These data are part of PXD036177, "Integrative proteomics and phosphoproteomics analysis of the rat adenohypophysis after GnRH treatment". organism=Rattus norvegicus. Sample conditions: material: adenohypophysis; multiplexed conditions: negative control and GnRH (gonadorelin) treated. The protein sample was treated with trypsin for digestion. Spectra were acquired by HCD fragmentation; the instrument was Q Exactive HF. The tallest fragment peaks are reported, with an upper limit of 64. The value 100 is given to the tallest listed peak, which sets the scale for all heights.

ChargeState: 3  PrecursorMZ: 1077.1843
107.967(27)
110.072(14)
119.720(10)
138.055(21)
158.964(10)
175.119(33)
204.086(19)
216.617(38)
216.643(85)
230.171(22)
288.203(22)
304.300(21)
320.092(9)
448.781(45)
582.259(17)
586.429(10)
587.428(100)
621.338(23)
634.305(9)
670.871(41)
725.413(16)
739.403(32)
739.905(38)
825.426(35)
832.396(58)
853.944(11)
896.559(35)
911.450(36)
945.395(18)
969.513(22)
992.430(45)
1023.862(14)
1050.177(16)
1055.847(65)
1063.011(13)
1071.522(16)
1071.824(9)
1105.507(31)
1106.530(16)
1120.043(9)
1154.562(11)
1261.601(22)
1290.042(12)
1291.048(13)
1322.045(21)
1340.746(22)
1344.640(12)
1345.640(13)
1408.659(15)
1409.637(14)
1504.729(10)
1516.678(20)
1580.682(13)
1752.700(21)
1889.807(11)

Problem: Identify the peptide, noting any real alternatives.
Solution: (+229.16)-K(+229.16)PPDAGGC(+57.02)VHGDGDM(+15.99)GVLC(+57.02)PTGC(+57.02)ELR, probability 0.99

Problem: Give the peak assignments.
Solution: 110.072 (imm(H)), 175.119 (y1), 230.171 (cleaved tag), 288.203 (y2), 320.092 (internal GDM(+15.99)), 448.781 (b4^2), 587.428 (b1), 621.338 (b8^2), 634.305 (y5), 670.871 (b9^2), 739.403 (b10^2), 739.905 (b10^2+i), 825.426 (b12^2), 832.396 (y7), 853.944 (b13^2), 896.559 (b4), 911.450 (b14^2), 945.395 (y17^2), 992.430 (y8), 1055.847 (precursor-CH4SO^3), 1063.011 (b17^2), 1105.507 (y9), 1261.601 (y11), 1322.045 (y25^2), 1340.746 (b9), 1344.640 (y12-CH4SO), 1345.640 (y12-CH4SO+i), 1516.678 (y14-CH4SO), 1580.682 (y14), 1889.807 (y17)